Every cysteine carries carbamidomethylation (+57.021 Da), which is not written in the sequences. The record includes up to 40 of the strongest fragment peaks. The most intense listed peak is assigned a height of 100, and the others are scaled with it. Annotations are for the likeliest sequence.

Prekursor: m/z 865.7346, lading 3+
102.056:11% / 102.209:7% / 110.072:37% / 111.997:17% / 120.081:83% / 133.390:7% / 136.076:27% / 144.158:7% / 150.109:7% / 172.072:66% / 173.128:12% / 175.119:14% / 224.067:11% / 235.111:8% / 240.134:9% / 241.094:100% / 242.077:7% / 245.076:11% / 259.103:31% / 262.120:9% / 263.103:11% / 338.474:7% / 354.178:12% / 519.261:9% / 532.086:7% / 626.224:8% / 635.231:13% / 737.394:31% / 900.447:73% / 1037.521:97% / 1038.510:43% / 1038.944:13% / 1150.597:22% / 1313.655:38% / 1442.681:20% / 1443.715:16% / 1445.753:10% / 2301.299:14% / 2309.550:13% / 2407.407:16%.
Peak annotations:
175.119 y1
737.394 y6
900.447 y7
1037.521 y8
1150.597 y9
1313.655 y10
1442.681 y11
172.072 b2
259.103 b3
519.261 b5
241.094 b3-H2O
242.077 b3-NH3
354.178 b4-H2O
245.076 int DE
262.120 int NF
263.103 int FD
102.056 immonium E
110.072 immonium H
120.081 immonium F
136.076 immonium Y
Possible identities: {"NGSLFDEENFEYIHYFTQSVR": 0.99}
Mods: none; Formula: C118H163N29O38; Calculated mass: 2594.1714 Da; Mass error: +4.1 ppm; Bonds covered: 10 of 20; Protein match: Protein translocase subunit SecA (secA, S6A909); Neutral mass: 2594.182 Da; Stretches of unproven order: N1-G2, L4-F5, D6-F10, F16-V20

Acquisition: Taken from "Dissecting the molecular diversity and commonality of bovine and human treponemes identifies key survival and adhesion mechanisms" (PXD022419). Conditions of this sample: organism: Treponema pedis; material: cell pellet. Digestion was done with trypsin. Spectra from Q Exactive.